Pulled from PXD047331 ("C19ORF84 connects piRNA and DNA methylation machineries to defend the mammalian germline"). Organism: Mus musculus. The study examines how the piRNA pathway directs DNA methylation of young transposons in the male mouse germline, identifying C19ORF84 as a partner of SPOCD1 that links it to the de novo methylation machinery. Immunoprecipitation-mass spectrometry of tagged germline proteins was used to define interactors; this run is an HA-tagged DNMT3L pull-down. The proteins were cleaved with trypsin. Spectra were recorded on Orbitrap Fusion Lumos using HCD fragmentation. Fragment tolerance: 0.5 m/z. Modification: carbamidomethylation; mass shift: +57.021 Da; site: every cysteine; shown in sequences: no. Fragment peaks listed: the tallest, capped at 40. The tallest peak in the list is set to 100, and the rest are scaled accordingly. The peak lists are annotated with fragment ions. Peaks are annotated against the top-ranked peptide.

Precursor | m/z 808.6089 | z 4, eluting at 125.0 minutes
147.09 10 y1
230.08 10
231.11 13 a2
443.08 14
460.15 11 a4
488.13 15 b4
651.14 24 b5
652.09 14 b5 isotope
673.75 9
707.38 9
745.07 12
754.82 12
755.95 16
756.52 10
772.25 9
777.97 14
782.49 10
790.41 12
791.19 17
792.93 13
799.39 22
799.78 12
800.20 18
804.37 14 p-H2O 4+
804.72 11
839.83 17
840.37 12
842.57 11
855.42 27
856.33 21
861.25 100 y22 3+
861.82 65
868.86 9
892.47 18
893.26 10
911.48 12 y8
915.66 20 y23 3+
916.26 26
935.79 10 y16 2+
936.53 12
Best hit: (pyro)-QFDNYGEEFTM(ox)HDTIGCYLDIDKGHVK
Estimated confidence: 90%
PTMs: cyclisation to pyroglutamate on the N-terminus and oxidation on M11 | Share of listed intensity explained: 35% | Bond coverage: 5 of 26 | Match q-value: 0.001 | Protein match: ATP-dependent RNA helicase DDX1 (Ddx1, Q91VR5) | Stretches of unproven order: Q1-N4, G6-M11, H12-L19, D20-V26